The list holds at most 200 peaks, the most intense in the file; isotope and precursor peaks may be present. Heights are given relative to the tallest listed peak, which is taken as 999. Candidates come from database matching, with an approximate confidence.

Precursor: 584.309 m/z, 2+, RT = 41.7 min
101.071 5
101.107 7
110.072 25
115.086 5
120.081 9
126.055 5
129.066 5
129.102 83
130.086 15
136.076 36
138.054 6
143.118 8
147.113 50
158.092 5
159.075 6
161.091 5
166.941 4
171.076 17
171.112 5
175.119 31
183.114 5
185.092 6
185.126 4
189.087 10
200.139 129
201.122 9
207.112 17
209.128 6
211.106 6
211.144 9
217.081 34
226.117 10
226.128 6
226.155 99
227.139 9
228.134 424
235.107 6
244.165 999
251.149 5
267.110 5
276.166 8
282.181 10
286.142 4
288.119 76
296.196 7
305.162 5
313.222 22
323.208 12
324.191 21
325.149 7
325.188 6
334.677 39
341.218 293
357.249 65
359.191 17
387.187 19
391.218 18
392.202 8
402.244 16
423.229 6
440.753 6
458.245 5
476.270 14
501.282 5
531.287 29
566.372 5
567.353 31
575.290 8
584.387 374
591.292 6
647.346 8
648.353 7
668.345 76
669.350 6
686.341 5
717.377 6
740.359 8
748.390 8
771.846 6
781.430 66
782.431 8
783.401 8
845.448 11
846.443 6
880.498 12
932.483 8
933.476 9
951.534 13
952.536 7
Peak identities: y1 +R (175.119) | y3 +VQ (402.244) | y4 +E (531.287) | y5 +H (668.345) | y5++ (334.677) | y6 +I (781.430) | y6++ (391.218) | y7 +V (880.498) | y7++ (440.753) | y8 +A (951.534) | y8++ (476.270) | b2 +TD (217.081) | b3 +A (288.119) | b4 +V (387.187) | y1-NH3 (158.092) | a2 (189.087) | a4 (359.191) | imm Q (101.071) | imm H (110.072) | y5 13C (669.350) | y6 13C (782.431) | y8 13C (952.536)
Candidate: TDAVIHEVQR, probability 0.99
Modified residues: none
Matched intensity: 15%
Bonds covered: 7 of 9
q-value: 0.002
Species: Mus musculus

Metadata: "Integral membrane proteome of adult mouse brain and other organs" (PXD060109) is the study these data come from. Material from Mus musculus was analysed. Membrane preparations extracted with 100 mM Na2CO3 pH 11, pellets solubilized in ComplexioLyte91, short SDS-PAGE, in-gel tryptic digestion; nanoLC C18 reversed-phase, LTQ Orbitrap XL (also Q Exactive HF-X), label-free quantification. Sample details: genotype: wild type; material: lung; extract: integral membrane fraction (carbonate-extracted); time: adult. Enzyme: trypsin.